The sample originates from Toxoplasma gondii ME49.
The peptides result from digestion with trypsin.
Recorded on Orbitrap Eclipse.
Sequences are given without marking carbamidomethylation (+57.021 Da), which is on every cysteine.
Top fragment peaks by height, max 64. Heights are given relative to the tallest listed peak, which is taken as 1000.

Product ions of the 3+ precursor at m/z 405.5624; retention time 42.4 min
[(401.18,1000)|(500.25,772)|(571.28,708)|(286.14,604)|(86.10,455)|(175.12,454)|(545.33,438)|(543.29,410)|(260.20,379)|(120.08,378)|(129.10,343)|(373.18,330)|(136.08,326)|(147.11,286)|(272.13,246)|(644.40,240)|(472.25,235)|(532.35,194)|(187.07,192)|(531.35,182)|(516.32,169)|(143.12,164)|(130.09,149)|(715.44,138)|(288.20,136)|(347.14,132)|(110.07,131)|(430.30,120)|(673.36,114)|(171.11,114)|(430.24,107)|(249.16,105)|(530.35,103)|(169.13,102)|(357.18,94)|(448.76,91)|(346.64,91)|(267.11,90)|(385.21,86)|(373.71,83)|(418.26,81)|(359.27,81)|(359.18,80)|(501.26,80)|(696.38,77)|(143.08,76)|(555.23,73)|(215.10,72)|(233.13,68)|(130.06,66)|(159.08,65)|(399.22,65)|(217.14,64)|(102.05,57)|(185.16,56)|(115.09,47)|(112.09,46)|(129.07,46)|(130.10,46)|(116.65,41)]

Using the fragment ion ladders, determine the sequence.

The precursor at m/z 405.5624 with charge 3+ has a neutral mass of 1213.665 Da.

From the C-terminus, the y series, with water plus one proton (19.018) as its origin:
y1 147.11: +128.09 = K
y2 260.20: +113.09 = L/I
y3 359.27: +99.07 = V
y4 430.30: +71.03 = A
y5 545.33: +115.03 = D
y6 644.40: +99.07 = V
y7 715.44: +71.04 = A
Delta mass, final y ion to intact peptide (MH+): 499.23 = residues left unassigned

For the b series, read from the N-terminus and start from a proton (1.007):
b2 272.13: +271.12 = perhaps D + R (order unknown)
b3 401.18: +129.05 = E
b4 500.25: +99.07 = V
b5 571.28: +71.03 = A

These steps get as far as <271.12>EVAVDAVLK, leaving the gaps open. L = Leu or Ile.

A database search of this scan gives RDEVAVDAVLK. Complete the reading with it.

- RD: calculated 271.128, observed 271.12
Calculated mass 1213.667 Da; observed 1213.665 Da.

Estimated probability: 0.99
Labelled peaks: 401.18: b3, 500.25: b4, 571.28: b5, 286.14: internal-AVD, 86.10: imm L/I, 545.33: y5, 543.29: a5, 260.20: y2, 129.10: y1-H2O, 373.18: a3, 147.11: y1, 272.13: b2, 644.40: y6, 472.25: a4, 187.07: internal-DA, 143.12: internal-VA-CO, 130.09: y1-NH3, 715.44: y7, 430.30: y4, 171.11: internal-VA, 357.18: internal-AVDA, 385.21: internal-VAVD, 359.27: y3, 215.10: internal-VD, 159.08: internal-DA-CO, 399.22: internal-EVAV, 102.05: imm E, 112.09: imm R-NH3